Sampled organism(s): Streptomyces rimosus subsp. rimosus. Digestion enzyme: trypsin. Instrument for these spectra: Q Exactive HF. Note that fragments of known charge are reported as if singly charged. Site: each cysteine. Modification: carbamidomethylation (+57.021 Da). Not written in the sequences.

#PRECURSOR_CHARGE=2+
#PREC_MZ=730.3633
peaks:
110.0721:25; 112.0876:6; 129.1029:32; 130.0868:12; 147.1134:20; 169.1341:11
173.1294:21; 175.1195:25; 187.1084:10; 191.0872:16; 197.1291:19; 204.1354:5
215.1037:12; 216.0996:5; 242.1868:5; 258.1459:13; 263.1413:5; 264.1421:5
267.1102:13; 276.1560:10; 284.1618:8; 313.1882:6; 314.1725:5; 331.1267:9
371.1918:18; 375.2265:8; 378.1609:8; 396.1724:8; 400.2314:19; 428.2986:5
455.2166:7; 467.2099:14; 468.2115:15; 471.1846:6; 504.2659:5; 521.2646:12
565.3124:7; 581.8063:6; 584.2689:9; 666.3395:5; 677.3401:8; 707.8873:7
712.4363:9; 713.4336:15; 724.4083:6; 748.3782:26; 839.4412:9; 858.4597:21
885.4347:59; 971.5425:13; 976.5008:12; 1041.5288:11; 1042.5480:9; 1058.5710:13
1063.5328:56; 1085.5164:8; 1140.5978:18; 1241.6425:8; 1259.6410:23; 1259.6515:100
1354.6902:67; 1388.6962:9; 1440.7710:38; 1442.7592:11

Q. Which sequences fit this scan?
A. AGSDSALKPEEVEK
Confidence in the match: 90%
Other contenders: -

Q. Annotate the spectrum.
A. y1 at 147.1134, y2 at 276.1560, y3 at 375.2265, y4 at 504.2659, y7 at 858.4597, y8 at 971.5425, y10++ at 565.3124, y12++ at 666.3395, y13 at 1388.6962, b3 at 216.0996, b4 at 331.1267, b11 at 1085.5164, y1-H2O at 129.1029, y1-NH3 at 130.0868, y2-H2O at 258.1459, b6-H2O at 471.1846, b7-H2O at 584.2689

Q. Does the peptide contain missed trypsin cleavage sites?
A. It has none.

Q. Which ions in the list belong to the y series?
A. y1, y2, y3, y4, y7, y8, y10, y12 and y13.

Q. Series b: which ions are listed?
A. b3, b4 and b11.

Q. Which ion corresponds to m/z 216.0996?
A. mz=216.0996; ion=b3; description=the first 3 residues (AGS), charge 1+